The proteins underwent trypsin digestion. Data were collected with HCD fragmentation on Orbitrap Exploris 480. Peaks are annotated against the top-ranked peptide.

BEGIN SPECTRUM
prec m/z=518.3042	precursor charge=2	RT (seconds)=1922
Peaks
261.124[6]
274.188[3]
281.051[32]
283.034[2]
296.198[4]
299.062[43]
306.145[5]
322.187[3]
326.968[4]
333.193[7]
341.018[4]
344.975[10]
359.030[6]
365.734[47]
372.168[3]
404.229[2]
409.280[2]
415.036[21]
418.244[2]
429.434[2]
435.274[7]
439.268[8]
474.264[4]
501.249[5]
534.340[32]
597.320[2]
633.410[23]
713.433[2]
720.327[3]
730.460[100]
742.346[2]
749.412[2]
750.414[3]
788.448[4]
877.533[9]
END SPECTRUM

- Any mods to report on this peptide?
  No reportable modification.

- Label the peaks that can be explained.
  y2 (322.187) | y3 (435.274) | y4 (534.340) | y5 (633.410) | y6 (730.460) | y6++ (365.734) | y7 (877.533) | y7++ (439.268) | b3 (306.145) | y3-NH3 (418.244) | y6-NH3 (713.433) | PVV internal (296.198) | PVVL internal (409.280)

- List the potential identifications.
  - SAFPVVLFR (prob. 0.99)

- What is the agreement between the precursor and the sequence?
  Using the theoretical m/z of 518.3029, one obtains an error of +2.5 ppm.